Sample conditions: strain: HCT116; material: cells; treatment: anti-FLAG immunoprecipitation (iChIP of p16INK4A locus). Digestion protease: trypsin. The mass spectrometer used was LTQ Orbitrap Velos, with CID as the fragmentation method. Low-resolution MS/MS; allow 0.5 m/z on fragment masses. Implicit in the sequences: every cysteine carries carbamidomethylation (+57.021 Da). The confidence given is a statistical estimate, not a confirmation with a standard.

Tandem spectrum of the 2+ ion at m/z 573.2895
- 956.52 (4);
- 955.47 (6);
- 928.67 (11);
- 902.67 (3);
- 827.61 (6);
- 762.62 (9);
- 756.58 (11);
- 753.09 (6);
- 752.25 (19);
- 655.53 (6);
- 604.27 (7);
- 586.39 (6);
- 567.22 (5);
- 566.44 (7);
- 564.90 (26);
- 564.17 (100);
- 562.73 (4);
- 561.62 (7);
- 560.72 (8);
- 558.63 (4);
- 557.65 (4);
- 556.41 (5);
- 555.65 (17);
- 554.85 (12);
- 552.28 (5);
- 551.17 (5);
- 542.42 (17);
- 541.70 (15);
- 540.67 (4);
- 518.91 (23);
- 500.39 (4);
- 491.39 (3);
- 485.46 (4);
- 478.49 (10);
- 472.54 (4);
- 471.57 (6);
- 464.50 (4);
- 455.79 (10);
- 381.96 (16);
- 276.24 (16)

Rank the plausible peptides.
GCTATLGNFAK(+6.02)
Probability correct: 99%

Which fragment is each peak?
485.46: y(4), 491.39: b(5), 542.42: y(5), 564.17: precursor-H2O^2, 586.39: b(6)-H2O, 604.27: b(6), 655.53: y(6), 756.58: y(7), 827.61: y(8), 928.67: y(9)

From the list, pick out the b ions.
b5 and b6.